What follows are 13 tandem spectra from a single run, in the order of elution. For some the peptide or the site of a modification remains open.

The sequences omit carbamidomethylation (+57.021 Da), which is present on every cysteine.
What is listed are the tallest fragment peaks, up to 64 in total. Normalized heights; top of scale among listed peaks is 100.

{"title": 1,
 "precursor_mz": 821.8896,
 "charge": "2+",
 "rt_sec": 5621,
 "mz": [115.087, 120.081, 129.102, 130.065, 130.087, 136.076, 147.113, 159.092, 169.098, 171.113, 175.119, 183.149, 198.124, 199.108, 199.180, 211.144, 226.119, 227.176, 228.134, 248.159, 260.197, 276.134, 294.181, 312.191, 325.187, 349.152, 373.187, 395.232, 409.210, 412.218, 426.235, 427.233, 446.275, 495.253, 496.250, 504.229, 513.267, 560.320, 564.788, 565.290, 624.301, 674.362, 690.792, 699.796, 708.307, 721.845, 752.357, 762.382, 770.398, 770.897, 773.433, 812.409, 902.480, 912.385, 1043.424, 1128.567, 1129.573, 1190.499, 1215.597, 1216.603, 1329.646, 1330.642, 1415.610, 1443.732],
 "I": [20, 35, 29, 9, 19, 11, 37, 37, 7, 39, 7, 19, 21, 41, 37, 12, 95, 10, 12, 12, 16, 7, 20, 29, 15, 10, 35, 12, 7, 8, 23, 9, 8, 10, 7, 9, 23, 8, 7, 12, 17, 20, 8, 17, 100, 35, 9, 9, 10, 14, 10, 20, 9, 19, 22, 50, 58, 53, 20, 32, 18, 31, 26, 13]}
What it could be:
1. IIPQFMCQGGDFTK isolated at M+1 (confidence 99%)
Theoretical neutral mass: 1640.7691 Da
Identified fragments:
imm. F 120.081
y1-H2O 129.102
y1-NH3 130.087
y1 147.113
a2 199.180
b2 227.176
y2 248.159
internal-PQF 373.187
y3 395.232
internal-PQFM 504.229
y6 624.301
y12-NH3++ 699.796
y12++ 708.307
y7 752.357
y8 912.385
y9 1043.424
y10 1190.499
y12 1415.610

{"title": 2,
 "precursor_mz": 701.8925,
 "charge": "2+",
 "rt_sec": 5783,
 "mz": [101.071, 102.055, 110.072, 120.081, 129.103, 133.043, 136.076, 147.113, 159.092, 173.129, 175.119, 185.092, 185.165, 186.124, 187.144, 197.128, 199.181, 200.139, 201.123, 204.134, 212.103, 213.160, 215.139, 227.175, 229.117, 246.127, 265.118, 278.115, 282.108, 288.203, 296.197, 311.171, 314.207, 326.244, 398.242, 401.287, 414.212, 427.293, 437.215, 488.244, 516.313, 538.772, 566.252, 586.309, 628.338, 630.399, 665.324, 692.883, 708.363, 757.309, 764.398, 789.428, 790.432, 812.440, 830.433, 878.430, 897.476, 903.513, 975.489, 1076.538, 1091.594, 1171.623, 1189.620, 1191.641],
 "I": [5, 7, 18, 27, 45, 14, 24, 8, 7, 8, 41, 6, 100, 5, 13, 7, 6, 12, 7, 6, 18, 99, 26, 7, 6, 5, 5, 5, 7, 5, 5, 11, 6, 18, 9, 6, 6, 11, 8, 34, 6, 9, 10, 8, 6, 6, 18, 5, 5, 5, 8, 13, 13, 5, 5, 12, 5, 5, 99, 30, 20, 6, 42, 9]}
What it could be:
1. VILTPNVVEFDR isolated at M+1 (confidence 99%)
Theoretical neutral mass: 1400.7664 Da
Identified fragments:
imm. E 102.055
imm. F 120.081
y1 175.119
a2 185.165
internal-LT-CO 187.144
internal-LT-H2O 197.128
internal-IL-CO 199.181
internal-VE-CO 201.123
internal-PN 212.103
b2 213.160
internal-LT 215.139
internal-IL 227.175
internal-VE 229.117
internal-PNV 311.171
b3 326.244
b4 427.293
y3 437.215
y8++ 488.244
y9++ 538.772
y4 566.252
y10-H2O++ 586.309
y5 665.324
parent-NH3++ 692.883
y6 764.398
y7 878.430
y8 975.489
y9 1076.538
y10 1189.620

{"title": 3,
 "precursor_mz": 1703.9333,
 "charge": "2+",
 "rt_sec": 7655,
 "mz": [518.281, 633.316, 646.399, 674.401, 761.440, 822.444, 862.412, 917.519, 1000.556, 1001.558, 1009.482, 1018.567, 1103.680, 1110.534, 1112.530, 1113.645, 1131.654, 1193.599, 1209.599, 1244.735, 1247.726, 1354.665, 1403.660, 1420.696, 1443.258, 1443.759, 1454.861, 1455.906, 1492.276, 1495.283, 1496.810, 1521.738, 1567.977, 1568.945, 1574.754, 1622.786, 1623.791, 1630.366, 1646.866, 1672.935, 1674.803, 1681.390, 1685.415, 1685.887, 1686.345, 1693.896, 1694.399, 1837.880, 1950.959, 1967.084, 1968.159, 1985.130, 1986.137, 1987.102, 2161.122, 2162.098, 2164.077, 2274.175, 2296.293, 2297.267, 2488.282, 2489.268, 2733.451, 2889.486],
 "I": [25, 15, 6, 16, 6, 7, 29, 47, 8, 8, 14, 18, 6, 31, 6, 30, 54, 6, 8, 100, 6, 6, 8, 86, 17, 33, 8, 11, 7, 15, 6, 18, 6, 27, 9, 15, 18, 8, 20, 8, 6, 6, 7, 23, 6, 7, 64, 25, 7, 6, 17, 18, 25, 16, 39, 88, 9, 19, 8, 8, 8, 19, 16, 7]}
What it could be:
1. IPVIGGHSGVTILPLLSQTTPNVTFTQDELEK isolated at M+2 (confidence 80%)
2. IPVIGGHSGVTILPLLSQ[+0.9840]TTPNVTFTQDELEK isolated at M+1 (confidence 10%)
Identified fragments for the first candidate:
y4 518.281
y5 633.316
a7 646.399
b7 674.401
b8 761.440
y7 862.412
b10 917.519
b11-H2O 1000.556
b11-H2O 13C 1001.558
y8 1009.482
b11 1018.567
y9 1110.534
b12-H2O 1113.645
b12 1131.654
y10 1209.599
b13 1244.735
y12-NH3 1403.660
y12 1420.696
b15 1454.861
y13 1521.738
b16 1567.977
y14 1622.786
y14 13C 1623.791
parent-H2O++ 1693.896
parent-NH3++ 1694.399
y16 1837.880
y17 1950.959
b20 1985.130
b20 13C 1986.137
y19 2161.122
y20 2274.175
y22 2488.282
y22 13C 2489.268

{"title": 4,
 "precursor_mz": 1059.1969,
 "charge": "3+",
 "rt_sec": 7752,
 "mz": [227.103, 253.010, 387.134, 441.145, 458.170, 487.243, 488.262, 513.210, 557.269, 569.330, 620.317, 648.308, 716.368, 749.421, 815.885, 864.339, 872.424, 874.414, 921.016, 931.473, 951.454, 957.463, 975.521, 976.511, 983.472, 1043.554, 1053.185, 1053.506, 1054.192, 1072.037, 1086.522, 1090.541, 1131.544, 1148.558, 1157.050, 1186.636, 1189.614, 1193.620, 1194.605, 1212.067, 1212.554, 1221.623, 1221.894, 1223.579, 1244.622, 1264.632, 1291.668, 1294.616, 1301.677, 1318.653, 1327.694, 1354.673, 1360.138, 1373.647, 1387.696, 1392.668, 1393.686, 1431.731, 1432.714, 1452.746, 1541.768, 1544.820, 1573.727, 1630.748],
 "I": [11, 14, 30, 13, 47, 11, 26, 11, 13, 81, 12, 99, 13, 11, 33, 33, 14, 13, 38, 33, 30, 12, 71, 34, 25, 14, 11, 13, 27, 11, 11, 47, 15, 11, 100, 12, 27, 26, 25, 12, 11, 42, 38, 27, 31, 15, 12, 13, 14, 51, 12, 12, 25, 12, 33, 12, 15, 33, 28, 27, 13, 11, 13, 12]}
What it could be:
1. RDNYVPEVSALEQELIEVDPETKEMLK isolated at M+1 (confidence 98%)
Theoretical neutral mass: 3173.5802 Da
Identified fragments:
b8++ 487.243
y8++ 488.262
b10-H2O++ 557.269
a5 620.317
b5 648.308
y12++ 716.368
y6 749.421
b14++ 815.885
b15++ 872.424
b7 874.414
y16-NH3++ 957.463
y8 975.521
parent-NH3+++ 1053.185
y9 1090.541
b10 1131.544
y10 1189.614
b11 1244.622
y11 1318.653
b12 1373.647
b24++ 1392.668
y12 1431.731
y13 1544.820
b14 1630.748

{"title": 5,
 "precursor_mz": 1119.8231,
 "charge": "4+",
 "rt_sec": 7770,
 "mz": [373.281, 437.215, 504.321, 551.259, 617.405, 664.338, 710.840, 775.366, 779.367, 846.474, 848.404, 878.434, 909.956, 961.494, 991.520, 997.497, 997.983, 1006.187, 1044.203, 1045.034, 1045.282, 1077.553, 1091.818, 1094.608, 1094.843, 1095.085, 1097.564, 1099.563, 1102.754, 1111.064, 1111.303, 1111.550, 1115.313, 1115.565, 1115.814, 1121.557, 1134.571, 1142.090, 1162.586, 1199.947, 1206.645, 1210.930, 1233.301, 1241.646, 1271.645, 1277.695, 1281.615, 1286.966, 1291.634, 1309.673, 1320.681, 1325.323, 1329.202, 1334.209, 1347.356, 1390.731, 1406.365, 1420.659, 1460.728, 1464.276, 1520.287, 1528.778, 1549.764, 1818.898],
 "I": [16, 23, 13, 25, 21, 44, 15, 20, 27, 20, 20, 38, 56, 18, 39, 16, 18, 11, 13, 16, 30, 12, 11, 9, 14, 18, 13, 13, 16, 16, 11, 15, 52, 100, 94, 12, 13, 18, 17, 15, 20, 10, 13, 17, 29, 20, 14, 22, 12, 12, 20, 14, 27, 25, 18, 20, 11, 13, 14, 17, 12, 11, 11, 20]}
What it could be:
1. LGEHNIDVLEGNEQFINAAKIITHPNFNGNTLDNDIMLIK isolated at M+1 (confidence 90%)
Theoretical neutral mass: 4474.2591 Da
Identified fragments:
y3 373.281
b4 437.215
y4 504.321
b5 551.259
y5 617.405
b6 664.338
b13++ 710.840
b7 779.367
y7 846.474
b15++ 848.404
b8 878.434
y16++ 909.956
y8 961.494
b9 991.520
b18++ 997.497
parent-NH3++++ 1115.313
parent-NH3++++ 13C 1115.565
parent-NH3++++ 13C2 1115.814
b31+++ 1134.571
y20++ 1142.090
y32+++ 1199.947
y22++ 1241.646
y11-H2O 1271.645
b35+++ 1286.966
b12 1291.634
b24-NH3++ 1320.681
b24++ 1329.202
y24++ 1334.209
y25++ 1390.731
b13 1420.659
y13 1460.728
y26++ 1464.276
y16 1818.898

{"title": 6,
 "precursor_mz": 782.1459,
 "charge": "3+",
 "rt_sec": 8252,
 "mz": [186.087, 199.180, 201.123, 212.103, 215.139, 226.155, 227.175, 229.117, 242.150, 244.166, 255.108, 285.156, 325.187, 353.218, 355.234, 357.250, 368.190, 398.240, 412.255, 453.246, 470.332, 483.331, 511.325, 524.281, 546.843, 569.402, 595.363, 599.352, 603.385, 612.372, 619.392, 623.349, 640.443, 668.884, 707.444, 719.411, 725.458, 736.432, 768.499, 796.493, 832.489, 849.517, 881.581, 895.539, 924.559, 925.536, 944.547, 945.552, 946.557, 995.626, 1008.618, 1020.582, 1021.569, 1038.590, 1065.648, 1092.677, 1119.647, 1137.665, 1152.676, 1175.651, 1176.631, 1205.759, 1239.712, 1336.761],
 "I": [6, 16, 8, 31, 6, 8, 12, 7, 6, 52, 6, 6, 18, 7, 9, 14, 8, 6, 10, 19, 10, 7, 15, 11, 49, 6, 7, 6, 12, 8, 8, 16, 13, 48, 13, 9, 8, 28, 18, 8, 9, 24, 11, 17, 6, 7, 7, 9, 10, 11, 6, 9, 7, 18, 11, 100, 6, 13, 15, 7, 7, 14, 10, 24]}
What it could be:
1. LLQGVTIAQGGVLPNIQAVLLPK isolated at M+2 (confidence 99%)
Theoretical neutral mass: 2341.4097 Da
Identified fragments:
internal-QG 186.087
a2 199.180
internal-VT 201.123
internal-PN 212.103
internal-TI 215.139
y2-H2O 226.155
b2 227.175
internal-LQ 242.150
y2 244.166
internal-QGV 285.156
internal-LPN 325.187
b3 355.234
y3 357.250
internal-LQGV 398.240
b4 412.255
internal-PNIQ 453.246
y4 470.332
a5 483.331
b5 511.325
internal-PNIQA 524.281
y10++ 546.843
y5 569.402
y11++ 603.385
b6 612.372
internal-PNIQAV 623.349
y6 640.443
b7-H2O 707.444
b7 725.458
y7 768.499
b8 796.493
y8 881.581
b9 924.559
y9 995.626
b11-H2O 1020.582
b11-NH3 1021.569
b11 1038.590
y10 1092.677
b12-H2O 1119.647
b12 1137.665
y11 1205.759

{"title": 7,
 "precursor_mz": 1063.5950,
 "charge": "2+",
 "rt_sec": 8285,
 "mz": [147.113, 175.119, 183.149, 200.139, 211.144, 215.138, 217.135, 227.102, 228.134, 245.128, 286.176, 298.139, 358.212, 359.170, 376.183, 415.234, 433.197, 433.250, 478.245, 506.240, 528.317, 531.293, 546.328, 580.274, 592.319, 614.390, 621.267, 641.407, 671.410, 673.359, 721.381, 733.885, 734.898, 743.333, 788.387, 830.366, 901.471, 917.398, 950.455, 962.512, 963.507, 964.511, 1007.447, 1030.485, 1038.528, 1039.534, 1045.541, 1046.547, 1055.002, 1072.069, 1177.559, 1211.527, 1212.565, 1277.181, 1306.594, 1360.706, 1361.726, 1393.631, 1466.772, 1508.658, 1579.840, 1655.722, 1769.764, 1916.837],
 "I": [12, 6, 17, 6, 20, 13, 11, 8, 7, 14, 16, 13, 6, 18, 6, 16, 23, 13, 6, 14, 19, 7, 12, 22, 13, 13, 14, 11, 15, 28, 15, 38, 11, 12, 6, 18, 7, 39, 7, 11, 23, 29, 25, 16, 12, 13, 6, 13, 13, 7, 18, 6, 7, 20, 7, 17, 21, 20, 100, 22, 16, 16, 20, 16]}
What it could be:
1. TLAFLLPAFLHIDGQELAR isolated at M+1 (confidence 99%)
Theoretical neutral mass: 2124.1732 Da
Identified fragments:
y1 175.119
b2 215.138
b3 286.176
b4-H2O 415.234
b5-H2O 528.317
b5 546.328
b6-H2O 641.407
y6 673.359
y13++ 733.885
y7 788.387
y8 901.471
y9 1038.528
y9 13C 1039.534
y13 1466.772
y14 1579.840

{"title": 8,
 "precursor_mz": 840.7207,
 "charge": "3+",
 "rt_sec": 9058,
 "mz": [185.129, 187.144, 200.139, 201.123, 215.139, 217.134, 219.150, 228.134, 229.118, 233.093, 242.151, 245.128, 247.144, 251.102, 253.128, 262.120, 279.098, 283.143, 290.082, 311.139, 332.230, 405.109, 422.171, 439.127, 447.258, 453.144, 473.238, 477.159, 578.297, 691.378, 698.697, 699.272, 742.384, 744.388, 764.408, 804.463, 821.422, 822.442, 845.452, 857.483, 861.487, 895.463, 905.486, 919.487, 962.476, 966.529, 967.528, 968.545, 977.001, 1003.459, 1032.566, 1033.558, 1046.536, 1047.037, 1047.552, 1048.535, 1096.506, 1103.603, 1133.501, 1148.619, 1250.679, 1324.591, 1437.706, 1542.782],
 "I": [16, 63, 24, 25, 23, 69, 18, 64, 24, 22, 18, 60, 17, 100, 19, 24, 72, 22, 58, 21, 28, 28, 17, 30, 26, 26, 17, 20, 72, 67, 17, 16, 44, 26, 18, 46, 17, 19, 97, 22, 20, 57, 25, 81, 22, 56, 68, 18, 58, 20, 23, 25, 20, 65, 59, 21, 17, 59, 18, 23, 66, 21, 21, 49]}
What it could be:
1. YDCEYFVEYFALDLLMDKGK isolated at M+1 (confidence 99%)
Theoretical neutral mass: 2518.1436 Da
Identified fragments:
a2 251.102
b2 279.098
y3 332.230
internal-DCE 405.109
b3 439.127
y4 447.258
internal-CEY 453.144
y5 578.297
y6 691.378
y7 804.463
y14++ 821.422
y8 919.487
y9 1032.566
y10 1103.603
y11 1250.679
y13 1542.782

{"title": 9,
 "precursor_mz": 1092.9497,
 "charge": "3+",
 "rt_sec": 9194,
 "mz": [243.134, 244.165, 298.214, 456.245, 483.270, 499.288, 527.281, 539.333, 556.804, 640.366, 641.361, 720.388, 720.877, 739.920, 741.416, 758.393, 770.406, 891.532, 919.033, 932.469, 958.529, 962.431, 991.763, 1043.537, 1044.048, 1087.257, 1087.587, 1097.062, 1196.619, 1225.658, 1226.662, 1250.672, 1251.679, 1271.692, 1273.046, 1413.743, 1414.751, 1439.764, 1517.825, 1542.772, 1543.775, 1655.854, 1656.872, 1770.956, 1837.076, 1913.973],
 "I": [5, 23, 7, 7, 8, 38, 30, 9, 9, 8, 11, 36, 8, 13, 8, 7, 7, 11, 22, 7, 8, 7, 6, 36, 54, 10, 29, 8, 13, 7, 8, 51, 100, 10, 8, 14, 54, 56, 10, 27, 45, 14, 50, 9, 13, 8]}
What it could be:
1. LREGTQLINSILASLNLPAAIEDLSGDKVPK isolated at M+1 (confidence 60%)
Identified fragments:
y2 244.165
internal-ILA 298.214
b10++ 556.804
y14++ 720.388
b14-H2O++ 739.920
b17++ 919.033
y9 958.529
y12 1271.692
y14 1439.764
b17 1837.076

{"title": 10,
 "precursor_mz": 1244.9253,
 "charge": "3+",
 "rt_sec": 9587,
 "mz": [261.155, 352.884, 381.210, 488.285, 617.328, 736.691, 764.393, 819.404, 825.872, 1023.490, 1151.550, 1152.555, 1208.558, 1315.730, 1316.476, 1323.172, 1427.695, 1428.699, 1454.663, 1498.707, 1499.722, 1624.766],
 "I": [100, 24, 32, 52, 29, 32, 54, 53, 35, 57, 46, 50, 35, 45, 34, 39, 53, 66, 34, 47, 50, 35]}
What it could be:
1. SPLTICFPEYTGSNTYEEAAAYIQMQFENLNK isolated at M+3 (confidence 80%)
2. SPLTICFPEYTGSN[+0.9840]TYEEAAAYIQMQFENLNK isolated at M+2 (confidence 10%)
Identified fragments for the first candidate:
y2 261.155
b4-H2O 381.210
y4 488.285
y5 617.328
y6 764.393
b7 819.404
y8 1023.490
y9 1151.550
y9 13C 1152.555
b10 1208.558
y11 1427.695
y11 13C 1428.699

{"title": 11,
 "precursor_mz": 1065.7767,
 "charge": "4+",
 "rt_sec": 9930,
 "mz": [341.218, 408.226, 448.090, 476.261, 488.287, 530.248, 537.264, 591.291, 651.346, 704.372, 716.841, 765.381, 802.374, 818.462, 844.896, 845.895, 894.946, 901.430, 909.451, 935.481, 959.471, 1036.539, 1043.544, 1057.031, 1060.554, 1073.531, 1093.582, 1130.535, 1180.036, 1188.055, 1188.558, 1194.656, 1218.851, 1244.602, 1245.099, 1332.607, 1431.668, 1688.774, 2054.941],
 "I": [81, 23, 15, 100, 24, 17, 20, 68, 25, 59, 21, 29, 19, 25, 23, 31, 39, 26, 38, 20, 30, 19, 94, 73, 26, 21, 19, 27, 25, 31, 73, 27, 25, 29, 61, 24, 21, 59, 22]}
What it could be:
1. SVMDAGQLVSDDLVVELIDDNLTKPECQNGWLLDGFPR isolated at M+1 (confidence 85%)
Theoretical neutral mass: 4258.0562 Da
Identified fragments:
internal-QLV 341.218
y4 476.261
y5 591.291
y6 704.372
b8 802.374
y14++ 844.896
b9 901.430
y16++ 959.471
y9-NH3 1043.544
y9 1060.554
y19++ 1130.535
y20++ 1188.055
y20++ 13C 1188.558
y21++ 1244.602
y21++ 13C 1245.099
y14 1688.774

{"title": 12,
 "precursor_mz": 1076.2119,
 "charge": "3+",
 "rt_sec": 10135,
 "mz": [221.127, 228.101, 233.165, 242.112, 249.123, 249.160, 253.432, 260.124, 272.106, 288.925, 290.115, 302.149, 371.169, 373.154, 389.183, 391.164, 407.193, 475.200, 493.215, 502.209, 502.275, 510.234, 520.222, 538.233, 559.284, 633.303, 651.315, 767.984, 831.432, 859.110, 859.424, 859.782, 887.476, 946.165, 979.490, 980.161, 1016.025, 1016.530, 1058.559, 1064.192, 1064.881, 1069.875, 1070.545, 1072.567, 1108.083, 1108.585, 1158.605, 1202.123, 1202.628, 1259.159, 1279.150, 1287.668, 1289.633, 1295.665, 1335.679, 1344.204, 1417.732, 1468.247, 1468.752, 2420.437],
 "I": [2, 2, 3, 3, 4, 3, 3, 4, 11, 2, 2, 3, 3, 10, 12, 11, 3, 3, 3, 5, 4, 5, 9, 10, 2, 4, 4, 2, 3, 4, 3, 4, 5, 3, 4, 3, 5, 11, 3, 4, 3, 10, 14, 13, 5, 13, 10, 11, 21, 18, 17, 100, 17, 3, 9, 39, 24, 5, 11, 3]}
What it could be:
1. MSATFIGNSTAIQELFKRISEQFTAMFR isolated at M+2 (confidence 90%)
Theoretical neutral mass: 3223.6158 Da
Identified fragments:
internal-TF-CO 221.127
internal-SAT-H2O 242.112
internal-TF 249.123
internal-SAT 260.124
b3-H2O 272.106
b3 290.115
b4-H2O 373.154
b4 391.164
internal-SATF 407.193
a5 510.234
b5-H2O 520.222
b5 538.233
b6-H2O 633.303
b6 651.315
y14++ 887.476
y16++ 1016.025
y16++ 13C 1016.530
parent-NH3+++ 1069.875
y17++ 1072.567
y18++ 1108.083
y18++ 13C 1108.585
y19++ 1158.605
y20++ 1202.123
y20++ 13C 1202.628
y21++ 1259.159
y22-NH3++ 1279.150
y22++ 1287.668
y23-NH3++ 1335.679
y23++ 1344.204
y24++ 1417.732
y25++ 1468.247
y25++ 13C 1468.752

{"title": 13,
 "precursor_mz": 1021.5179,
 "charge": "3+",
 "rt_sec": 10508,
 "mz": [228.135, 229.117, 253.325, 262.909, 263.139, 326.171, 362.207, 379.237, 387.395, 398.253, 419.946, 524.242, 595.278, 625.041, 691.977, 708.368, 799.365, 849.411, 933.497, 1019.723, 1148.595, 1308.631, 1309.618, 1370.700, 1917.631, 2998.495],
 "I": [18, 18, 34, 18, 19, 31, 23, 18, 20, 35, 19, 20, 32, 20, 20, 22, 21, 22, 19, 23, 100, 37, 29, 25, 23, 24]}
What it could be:
1. YVVLFFYPLDFTFVCPTEIIAFSDR isolated at M+3 (confidence 90%)
Theoretical neutral mass: 3058.5191 Da
Identified fragments:
b2 263.139
internal-PLD 326.171
b3 362.207
y4 524.242
y5 595.278
y6 708.368
y10 1148.595
y11 1308.631

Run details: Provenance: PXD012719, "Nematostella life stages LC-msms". The sample was prepared from Nematostella vectensis. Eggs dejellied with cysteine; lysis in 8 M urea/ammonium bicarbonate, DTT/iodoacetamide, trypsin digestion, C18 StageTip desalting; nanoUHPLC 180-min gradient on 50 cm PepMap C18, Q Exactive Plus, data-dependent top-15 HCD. Digestion enzyme: trypsin. Method used for fragmentation: HCD.